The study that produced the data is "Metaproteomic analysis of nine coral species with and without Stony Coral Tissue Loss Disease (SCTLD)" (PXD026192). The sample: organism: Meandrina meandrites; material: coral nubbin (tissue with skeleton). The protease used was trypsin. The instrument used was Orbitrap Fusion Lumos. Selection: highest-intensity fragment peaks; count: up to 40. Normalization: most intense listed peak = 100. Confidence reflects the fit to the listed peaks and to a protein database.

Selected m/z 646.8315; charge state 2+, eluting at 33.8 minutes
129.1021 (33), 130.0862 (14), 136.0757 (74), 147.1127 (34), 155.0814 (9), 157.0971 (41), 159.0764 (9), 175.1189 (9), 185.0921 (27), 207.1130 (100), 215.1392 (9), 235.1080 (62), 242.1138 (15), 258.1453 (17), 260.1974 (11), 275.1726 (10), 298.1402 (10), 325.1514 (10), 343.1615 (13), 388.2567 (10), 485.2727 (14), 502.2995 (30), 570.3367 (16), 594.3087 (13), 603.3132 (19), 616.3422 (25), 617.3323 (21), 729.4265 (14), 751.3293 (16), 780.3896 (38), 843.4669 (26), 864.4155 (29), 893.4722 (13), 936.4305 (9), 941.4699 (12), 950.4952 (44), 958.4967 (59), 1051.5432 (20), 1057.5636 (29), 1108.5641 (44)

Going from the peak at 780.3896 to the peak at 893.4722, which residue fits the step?
Delta = 113.0826; match: leucine or isoleucine (L/I) (residue mass 113.0841).

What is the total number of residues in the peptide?
12 residues long.

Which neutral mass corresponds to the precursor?
1291.648 Da, obtained as 2 × (m/z − 1.00728).

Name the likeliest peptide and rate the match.
1. SPGTGLYDNLQK: firm, 99%

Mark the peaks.
136.0757	immonium Y
950.4952	y8
1108.5641	y10
157.0971	a2
780.3896	y6
147.1127	y1
129.1021	y1-H2O
502.2995	y4
185.0921	b2
617.3323	y5
1051.5432	y9
603.3132	y11 2+
258.1453	y2-NH3
242.1138	b3
485.2727	y4-NH3
130.0862	y1-NH3
893.4722	y7
594.3087	y11-H2O 2+
343.1615	b4
275.1726	y2
388.2567	y3
325.1514	b4-H2O
155.0814	internal-PG
159.0764	internal-GT

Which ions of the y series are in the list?
y1, y2, y3, y4, y5, y6, y7, y8, y9, y10 and y11.

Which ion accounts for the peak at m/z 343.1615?
m/z 343.1615 is b4: the first 4 residues (SPGT), charge 1+.